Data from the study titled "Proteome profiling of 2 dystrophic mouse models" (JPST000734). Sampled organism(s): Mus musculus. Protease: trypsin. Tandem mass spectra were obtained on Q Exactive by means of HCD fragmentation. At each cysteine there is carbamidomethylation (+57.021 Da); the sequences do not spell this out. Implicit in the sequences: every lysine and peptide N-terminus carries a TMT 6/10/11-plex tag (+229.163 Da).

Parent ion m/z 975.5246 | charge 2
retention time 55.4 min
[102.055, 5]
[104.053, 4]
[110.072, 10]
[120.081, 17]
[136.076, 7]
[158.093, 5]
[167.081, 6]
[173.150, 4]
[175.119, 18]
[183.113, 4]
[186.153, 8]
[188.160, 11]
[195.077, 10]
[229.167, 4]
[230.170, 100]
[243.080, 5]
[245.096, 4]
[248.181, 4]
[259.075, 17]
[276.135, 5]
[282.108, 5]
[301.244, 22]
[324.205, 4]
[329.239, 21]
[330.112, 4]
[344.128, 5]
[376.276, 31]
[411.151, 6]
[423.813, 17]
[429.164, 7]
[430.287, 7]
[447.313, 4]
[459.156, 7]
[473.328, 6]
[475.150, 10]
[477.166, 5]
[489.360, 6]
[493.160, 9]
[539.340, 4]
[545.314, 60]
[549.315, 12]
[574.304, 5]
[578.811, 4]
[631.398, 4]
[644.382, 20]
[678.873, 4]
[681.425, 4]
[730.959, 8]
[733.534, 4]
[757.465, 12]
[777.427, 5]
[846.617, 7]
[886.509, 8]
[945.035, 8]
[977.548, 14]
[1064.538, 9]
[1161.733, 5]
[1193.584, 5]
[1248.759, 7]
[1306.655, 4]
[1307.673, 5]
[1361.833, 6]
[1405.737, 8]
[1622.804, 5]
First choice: VTDVIEGTEVQ(deam)FQVR
ID confidence: 95%
Modifications: deamidation on Q11
Protein match: Titin (Ttn, A2ASS6)
Species: Mus musculus
Neutral mass: 1949.035 Da
What each peak is: y1 (175.119) | y4 (549.315) | y6 (777.427) | y9 (1064.538) | y10 (1193.584) | y11 (1306.655) | y12 (1405.737) | b1 (329.239) | b2 (430.287) | b3 (545.314) | b4 (644.382) | b5 (757.465) | b6 (886.509) | y1-NH3 (158.093) | a1 (301.244) | Imm-E (102.055) | Imm-F (120.081) | intact tag (230.170)